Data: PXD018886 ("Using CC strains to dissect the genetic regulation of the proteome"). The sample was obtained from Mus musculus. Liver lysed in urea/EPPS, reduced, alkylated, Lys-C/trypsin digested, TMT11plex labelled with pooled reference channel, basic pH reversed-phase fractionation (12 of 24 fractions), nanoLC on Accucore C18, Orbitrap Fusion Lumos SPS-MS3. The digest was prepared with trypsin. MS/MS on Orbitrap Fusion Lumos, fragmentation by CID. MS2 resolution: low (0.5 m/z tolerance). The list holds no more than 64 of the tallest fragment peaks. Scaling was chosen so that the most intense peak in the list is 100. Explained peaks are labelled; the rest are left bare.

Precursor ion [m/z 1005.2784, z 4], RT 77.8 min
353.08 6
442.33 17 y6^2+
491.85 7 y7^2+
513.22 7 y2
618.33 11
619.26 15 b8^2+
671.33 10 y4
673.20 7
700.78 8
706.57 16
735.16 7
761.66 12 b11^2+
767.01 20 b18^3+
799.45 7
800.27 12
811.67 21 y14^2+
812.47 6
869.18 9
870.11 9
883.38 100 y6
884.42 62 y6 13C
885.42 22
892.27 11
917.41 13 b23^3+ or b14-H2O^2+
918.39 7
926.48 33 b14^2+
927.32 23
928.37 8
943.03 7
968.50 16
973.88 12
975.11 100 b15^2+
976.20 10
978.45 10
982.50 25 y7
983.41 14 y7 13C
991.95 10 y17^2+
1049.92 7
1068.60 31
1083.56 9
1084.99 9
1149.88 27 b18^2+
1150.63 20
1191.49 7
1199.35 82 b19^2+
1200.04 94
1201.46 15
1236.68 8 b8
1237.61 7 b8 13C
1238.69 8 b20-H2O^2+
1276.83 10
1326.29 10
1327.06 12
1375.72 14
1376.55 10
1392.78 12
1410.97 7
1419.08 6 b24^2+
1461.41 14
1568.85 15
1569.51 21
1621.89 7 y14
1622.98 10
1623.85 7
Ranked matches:
  (tmt)-RPHDYQPLPGMSENPSVYVPGVVSTVVPDSAHK(tmt), 0.99
Molecular formula: C174[13C]8H283N45[15N]2O53S
Precursor error: +0.5 ppm
Backbone bonds with an ion: 12 of 32
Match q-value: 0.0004
Source protein: Splicing factor U2AF 65 kDa subunit (U2af2, P26369)
Position in protein: 228-260
Organism: Mus musculus
Observed mass: 4017.084 Da
Order not fixed by the main ion series: R1-L8, P9-M11, S12-N14, V17-Y18, P20-S24, T25-V26, P28-D29, S30-A31, H32-K33